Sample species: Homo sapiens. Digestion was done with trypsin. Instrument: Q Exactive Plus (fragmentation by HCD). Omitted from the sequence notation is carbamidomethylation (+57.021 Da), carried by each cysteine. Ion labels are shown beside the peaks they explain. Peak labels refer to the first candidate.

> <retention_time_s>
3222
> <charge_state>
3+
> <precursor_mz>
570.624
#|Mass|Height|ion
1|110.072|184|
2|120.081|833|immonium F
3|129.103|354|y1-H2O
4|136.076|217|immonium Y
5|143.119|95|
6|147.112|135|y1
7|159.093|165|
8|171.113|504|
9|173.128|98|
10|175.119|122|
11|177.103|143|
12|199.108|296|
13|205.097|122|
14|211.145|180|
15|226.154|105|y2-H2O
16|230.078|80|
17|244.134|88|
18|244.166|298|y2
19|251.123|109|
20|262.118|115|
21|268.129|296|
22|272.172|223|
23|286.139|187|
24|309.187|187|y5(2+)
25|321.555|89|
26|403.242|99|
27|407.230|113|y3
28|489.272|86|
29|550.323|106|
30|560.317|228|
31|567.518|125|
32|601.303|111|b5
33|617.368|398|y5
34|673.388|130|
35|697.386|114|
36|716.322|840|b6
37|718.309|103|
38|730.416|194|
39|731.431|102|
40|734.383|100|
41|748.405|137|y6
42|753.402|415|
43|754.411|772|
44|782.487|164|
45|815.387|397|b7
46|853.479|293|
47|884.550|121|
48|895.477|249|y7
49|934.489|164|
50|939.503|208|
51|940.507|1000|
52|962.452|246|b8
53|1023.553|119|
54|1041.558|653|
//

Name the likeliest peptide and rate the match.
RTLDDDVFMPLYPK
Certainty: near certain, 99%
Lower-ranked matches: none close

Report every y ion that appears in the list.
y1, y2, y3, y5, y6 and y7.